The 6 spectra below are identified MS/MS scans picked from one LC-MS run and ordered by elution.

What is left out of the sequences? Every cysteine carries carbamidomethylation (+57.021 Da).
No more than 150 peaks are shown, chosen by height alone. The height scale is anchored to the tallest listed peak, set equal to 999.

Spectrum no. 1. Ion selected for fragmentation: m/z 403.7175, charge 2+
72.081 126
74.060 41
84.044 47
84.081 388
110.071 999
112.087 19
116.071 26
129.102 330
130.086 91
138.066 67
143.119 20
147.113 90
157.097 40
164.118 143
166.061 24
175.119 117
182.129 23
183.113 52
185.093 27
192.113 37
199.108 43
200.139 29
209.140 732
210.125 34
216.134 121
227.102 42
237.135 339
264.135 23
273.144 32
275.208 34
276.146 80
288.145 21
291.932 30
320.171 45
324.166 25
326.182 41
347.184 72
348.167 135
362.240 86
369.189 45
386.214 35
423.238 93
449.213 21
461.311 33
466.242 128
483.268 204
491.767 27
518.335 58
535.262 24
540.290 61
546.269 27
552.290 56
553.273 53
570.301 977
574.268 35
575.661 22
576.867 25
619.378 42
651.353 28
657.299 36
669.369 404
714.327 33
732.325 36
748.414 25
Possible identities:
  HVSPPNR | 99%
Modifications: none
Source protein: Microtubule-binding protein (TGME49_249990, A0A125YQ73)
Residues: 766-772
Measured neutral mass: 805.420 Da
Labelled peaks: imm V (72.08) | imm H (110.07) | imm R-NH3 (112.09) | internal-SP-CO (157.10) | y1 (175.12) | internal-SP (185.09) | a2 (209.14) | b2 (237.14) | b3 (324.17) | y6-H2O++ (326.18) | y3-NH3 (369.19) | y3 (386.21) | y4-NH3 (466.24) | y4 (483.27) | y5-H2O (552.29) | y5-NH3 (553.27) | y5 (570.30) | y6-H2O (651.35) | y6 (669.37)
Probably co-isolated: QVHPETGVSKK, 3+, precursor 403.89. Ions: y1 (147.11) | y2 (275.21) | y3 (362.24) | y4 (461.31) | y5 (518.34) | y6 (619.38)

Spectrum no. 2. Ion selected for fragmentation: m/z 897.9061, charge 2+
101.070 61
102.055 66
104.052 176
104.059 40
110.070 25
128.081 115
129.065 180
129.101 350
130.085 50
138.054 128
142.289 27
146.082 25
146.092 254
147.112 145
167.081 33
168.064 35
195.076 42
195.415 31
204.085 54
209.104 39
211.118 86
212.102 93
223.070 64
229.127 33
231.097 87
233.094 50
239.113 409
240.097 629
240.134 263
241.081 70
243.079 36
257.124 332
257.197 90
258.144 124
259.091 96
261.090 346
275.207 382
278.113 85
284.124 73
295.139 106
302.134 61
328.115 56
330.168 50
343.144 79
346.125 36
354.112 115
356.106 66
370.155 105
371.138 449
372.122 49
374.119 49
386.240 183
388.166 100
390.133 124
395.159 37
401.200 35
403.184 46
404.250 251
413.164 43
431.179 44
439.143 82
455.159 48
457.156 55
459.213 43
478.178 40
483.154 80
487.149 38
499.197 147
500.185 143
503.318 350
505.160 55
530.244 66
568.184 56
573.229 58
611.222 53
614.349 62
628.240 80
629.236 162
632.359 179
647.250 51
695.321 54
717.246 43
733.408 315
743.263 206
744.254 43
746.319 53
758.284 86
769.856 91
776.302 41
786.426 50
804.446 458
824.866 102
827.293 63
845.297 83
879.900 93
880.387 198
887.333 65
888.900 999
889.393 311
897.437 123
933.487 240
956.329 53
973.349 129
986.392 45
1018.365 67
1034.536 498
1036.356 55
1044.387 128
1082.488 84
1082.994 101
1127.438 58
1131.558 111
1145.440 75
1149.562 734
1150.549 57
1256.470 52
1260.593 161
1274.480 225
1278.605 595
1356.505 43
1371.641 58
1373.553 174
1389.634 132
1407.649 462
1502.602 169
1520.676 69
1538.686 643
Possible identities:
  QQMEEDTEATEVEKK | 99%
Modifications: none
Source protein: Serine aminopeptidase S33 domain-containing protein (TGME49_286580, S8F5C0)
Residues: 111-125
Measured neutral mass: 1793.798 Da
Labelled peaks: a1 (101.07) | imm E (102.06) | imm M (104.05) | y1-H2O (129.10) | y1-NH3 (130.09) | y1 (147.11) | a2 (229.13) | internal-TE (231.10) | internal-ME-CO (233.09) | b2-H2O (239.11) | b2-NH3 (240.10) | internal-EK-H2O (240.13) | internal-EE-H2O (241.08) | internal-ME-H2O (243.08) | b2 (257.12) | y2-H2O (257.20) | internal-EK (258.14) | internal-EE (259.09) | internal-ME (261.09) | y2 (275.21) | internal-TEA-H2O (284.12) | internal-TEA (302.13) | internal-EDT-H2O (328.12) | internal-TEV (330.17) | internal-EDT (346.13) | internal-EED-H2O (356.11) | b3-H2O (370.16) | b3-NH3 (371.14) | internal-MEE-H2O (372.12) | internal-EED (374.12) | y3-H2O (386.24) | b3 (388.17) | internal-MEE (390.13) | internal-ATEV (401.20) | internal-TEAT (403.18) | y3 (404.25) | internal-EATE (431.18) | b4-H2O (499.20) | b4-NH3 (500.19) | y4 (503.32) | internal-MEED (505.16) | y5-H2O (614.35) | b5-H2O (628.24) | y5 (632.36) | y12-H2O++ (695.32) | y6 (733.41) | b6-H2O (743.26) | b6-NH3 (744.25) | y7 (804.45) | b7-NH3 (845.30) | precursor-H2O++ (888.90) | y8 (933.49) | b8-H2O (973.35) | y9 (1034.54) | b9-H2O (1044.39) | y10-H2O (1131.56) | b10-H2O (1145.44) | y10 (1149.56) | y11-H2O (1260.59) | b11-H2O (1274.48) | y11 (1278.61) | b12-H2O (1373.55) | y12-H2O (1389.63) | y12 (1407.65) | b13-H2O (1502.60) | y13-H2O (1520.68) | y13 (1538.69)

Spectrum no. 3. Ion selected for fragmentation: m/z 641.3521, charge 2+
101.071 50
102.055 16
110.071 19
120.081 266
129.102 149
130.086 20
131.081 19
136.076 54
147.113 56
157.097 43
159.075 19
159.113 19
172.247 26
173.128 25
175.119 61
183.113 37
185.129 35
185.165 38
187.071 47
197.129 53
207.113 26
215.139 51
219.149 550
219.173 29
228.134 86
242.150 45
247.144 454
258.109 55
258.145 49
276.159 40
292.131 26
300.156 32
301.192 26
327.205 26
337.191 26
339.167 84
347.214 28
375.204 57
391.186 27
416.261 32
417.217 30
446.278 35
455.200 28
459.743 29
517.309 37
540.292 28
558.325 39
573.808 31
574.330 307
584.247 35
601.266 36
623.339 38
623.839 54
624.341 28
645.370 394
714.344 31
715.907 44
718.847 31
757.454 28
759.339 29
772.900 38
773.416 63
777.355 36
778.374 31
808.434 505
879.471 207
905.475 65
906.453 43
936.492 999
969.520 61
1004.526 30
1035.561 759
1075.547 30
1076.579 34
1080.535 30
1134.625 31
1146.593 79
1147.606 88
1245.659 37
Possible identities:
  FVVGAYAGTVAAR | 99%
Modifications: none
Source protein: Mitochondrial carrier superfamily protein (TGME49_216660, A0A125YFT1)
Residues: 418-430
Measured neutral mass: 1280.690 Da
Labelled peaks: imm F (120.08) | internal-VG-CO (129.10) | internal-GT-CO (131.08) | imm Y (136.08) | internal-VG (157.10) | internal-GT (159.08) | y1 (175.12) | a2 (219.15) | internal-VGA (228.13) | internal-VAA (242.15) | b2 (247.14) | internal-GTV (258.15) | internal-GAY (292.13) | internal-VVGA (327.21) | y4 (416.26) | y10-H2O++ (459.74) | y5 (517.31) | y6 (574.33) | y7 (645.37) | y8 (808.43) | y9 (879.47) | y10 (936.49) | y11 (1035.56) | y12 (1134.63)

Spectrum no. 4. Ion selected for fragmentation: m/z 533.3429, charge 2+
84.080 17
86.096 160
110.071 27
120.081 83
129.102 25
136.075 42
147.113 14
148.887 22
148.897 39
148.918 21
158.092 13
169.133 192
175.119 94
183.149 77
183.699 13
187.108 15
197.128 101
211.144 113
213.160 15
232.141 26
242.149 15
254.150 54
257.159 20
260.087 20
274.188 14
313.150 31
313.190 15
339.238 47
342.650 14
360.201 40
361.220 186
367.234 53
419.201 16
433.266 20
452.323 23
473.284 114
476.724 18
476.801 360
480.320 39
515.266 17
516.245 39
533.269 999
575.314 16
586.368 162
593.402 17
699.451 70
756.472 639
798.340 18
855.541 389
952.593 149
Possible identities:
  IPVGLLLQGR | 99%
Modifications: none
Source protein: Serine/threonine-protein phosphatase (TGME49_311310, A0A125YWN8)
Residues: 461-470
Measured neutral mass: 1064.671 Da
Labelled peaks: imm L/I (86.10) | y1-NH3 (158.09) | internal-PV-CO (169.13) | y1 (175.12) | a2 (183.15) | internal-PV (197.13) | b2 (211.14) | y2 (232.14) | internal-LQ (242.15) | internal-PVG (254.15) | a4 (339.24) | y3 (360.20) | b4 (367.23) | a5 (452.32) | y4 (473.28) | y9++ (476.80) | b5 (480.32) | y5 (586.37) | b6 (593.40) | y6 (699.45) | y7 (756.47) | y8 (855.54) | y9 (952.59)

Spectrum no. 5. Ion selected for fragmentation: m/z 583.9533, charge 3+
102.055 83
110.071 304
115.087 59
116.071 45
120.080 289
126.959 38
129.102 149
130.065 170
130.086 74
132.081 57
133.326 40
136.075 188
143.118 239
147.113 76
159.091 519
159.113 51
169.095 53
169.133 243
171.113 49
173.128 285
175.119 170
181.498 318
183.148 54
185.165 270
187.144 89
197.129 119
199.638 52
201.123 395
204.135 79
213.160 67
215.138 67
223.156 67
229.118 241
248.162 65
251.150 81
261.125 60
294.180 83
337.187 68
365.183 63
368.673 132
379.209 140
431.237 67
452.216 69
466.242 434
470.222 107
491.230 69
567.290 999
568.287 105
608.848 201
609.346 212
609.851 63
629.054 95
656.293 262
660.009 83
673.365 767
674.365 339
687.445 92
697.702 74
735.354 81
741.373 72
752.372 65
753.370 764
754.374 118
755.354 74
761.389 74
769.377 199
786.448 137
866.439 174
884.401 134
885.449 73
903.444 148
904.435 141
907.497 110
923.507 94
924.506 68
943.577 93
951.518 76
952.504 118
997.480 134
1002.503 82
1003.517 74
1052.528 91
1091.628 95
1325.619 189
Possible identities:
  VEPVGSEGELWTSGFR | 99%
Modifications: none
Source protein: Transmembrane protein (TGME49_246580, A0A125YJ87)
Residues: 193-208
Measured neutral mass: 1748.838 Da
Labelled peaks: imm E (102.06) | imm F (120.08) | imm W (159.09) | internal-PV-CO (169.13) | y1 (175.12) | internal-PV (197.13) | a2 (201.12) | b2 (229.12) | y6-NH3++ (368.67) | y3 (379.21) | y4 (466.24) | internal-PVGSE (470.22) | y5 (567.29) | y6-H2O (735.35) | y14-H2O++ (752.37) | y6 (753.37) | y6 isotope (754.37) | b8 (755.35) | b9 (884.40) | b10 (997.48) | y9 (1052.53) | y12 (1325.62)

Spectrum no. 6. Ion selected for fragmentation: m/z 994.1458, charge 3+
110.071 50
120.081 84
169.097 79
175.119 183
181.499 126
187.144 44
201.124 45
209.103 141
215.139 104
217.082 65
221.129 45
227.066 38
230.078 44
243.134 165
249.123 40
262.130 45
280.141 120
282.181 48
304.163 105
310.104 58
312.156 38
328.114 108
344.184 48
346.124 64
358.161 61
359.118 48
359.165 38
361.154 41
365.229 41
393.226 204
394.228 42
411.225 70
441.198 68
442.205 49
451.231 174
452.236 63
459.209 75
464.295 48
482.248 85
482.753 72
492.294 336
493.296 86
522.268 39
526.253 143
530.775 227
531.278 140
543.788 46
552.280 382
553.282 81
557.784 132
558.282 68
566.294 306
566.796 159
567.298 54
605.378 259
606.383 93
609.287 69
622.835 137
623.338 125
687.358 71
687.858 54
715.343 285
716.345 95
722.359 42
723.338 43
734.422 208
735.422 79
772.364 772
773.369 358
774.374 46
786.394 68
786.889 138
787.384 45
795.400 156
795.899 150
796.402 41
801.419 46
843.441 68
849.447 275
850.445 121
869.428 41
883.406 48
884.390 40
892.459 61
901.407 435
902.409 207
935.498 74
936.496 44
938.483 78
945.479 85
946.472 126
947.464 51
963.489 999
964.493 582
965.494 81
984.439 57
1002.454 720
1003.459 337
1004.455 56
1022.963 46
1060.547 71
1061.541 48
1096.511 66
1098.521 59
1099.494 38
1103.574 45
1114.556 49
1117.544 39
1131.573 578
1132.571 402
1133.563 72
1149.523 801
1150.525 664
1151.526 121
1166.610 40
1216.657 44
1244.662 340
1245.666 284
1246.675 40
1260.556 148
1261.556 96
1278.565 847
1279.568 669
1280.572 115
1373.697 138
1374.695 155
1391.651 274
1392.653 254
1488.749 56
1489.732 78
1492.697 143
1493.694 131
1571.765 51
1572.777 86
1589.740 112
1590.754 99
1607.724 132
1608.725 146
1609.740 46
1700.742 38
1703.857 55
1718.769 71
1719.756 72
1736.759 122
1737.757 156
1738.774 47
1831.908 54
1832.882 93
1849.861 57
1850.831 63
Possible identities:
  HAAIVLEDNPALEDTLEFTEGYTFER | 99%
Modifications: none
Source protein: Chaperonin cpn60, putative (TGME49_240600, A0A125YM67)
Residues: 265-290
Measured neutral mass: 2979.416 Da
Labelled peaks: imm H (110.07) | imm F (120.08) | internal-PA (169.10) | y1 (175.12) | internal-TL-CO (187.14) | b2 (209.10) | internal-TL (215.14) | internal-DT (217.08) | internal-FT-CO (221.13) | internal-DN (230.08) | internal-LE (243.13) | internal-FT (249.12) | b3-H2O (262.13) | b3 (280.14) | internal-PAL (282.18) | y2 (304.16) | internal-EDT-H2O (328.11) | internal-TLE (344.18) | internal-EDT (346.12) | internal-LED (358.16) | internal-EDN (359.12) | a4 (365.23) | b4 (393.23) | b4 isotope (394.23) | internal-PALE (411.23) | y3 (451.23) | y3 isotope (452.24) | internal-LEDT (459.21) | b9++ (482.25) | b9++ isotope (482.75) | b5 (492.29) | b5 isotope (493.30) | internal-PALED (526.25) | b10++ (530.78) | b10++ isotope (531.28) | y4 (552.28) | y4 isotope (553.28) | b11-NH3++ (557.78) | b11-NH3++ isotope (558.28) | b11++ (566.29) | b11++ isotope (566.80) | b11++ 2nd isotope (567.30) | b6 (605.38) | b6 isotope (606.38) | b12++ (622.84) | b12++ isotope (623.34) | b13++ (687.36) | b13++ isotope (687.86) | y5 (715.34) | y5 isotope (716.35) | b7 (734.42) | b7 isotope (735.42) | y6 (772.36) | y6 isotope (773.37) | y6 2nd isotope (774.37) | b15-H2O++ (786.39) | b15-NH3++ (786.89) | b15-NH3++ isotope (787.38) | b15++ (795.40) | b15++ isotope (795.90) | b15++ 2nd isotope (796.40) | b8 (849.45) | b8 isotope (850.45) | y7 (901.41) | y7 isotope (902.41) | a9 (935.50) | a9 isotope (936.50) | b9-H2O (945.48) | b9-NH3 (946.47) | b9 (963.49) | b9 isotope (964.49) | b9 2nd isotope (965.49) | y8-H2O (984.44) | y8 (1002.45) | y8 isotope (1003.46) | y8 2nd isotope (1004.46) | b10 (1060.55) | b10 isotope (1061.54) | b11-NH3 (1114.56) | b11 (1131.57) | b11 isotope (1132.57) | y9 (1149.52) | y9 isotope (1150.53) | y9 2nd isotope (1151.53) | b12 (1244.66) | b12 isotope (1245.67) | b12 2nd isotope (1246.68) | y10-H2O (1260.56) | y10-H2O isotope (1261.56) | y10 (1278.57) | y10 isotope (1279.57) | y10 2nd isotope (1280.57) | b13 (1373.70) | b13 isotope (1374.70) | y11 (1391.65) | y11 isotope (1392.65) | y12 (1492.70) | y12 isotope (1493.69) | b15-H2O (1571.77) | b15-H2O isotope (1572.78) | y13 (1607.72) | y13 isotope (1608.73) | y13 2nd isotope (1609.74) | y14-H2O (1718.77) | y14 (1736.76) | y14 isotope (1737.76) | y14 2nd isotope (1738.77) | b17 (1831.91) | y15 (1849.86)

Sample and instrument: The sample originates from Toxoplasma gondii ME49. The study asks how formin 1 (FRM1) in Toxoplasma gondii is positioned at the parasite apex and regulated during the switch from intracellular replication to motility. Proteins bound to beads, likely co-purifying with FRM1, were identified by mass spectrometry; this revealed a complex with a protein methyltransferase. Conditions of this sample: strain: ME49; extract: in-gel tryptic digest. Proteolytic enzyme: trypsin. Acquired on Orbitrap Eclipse.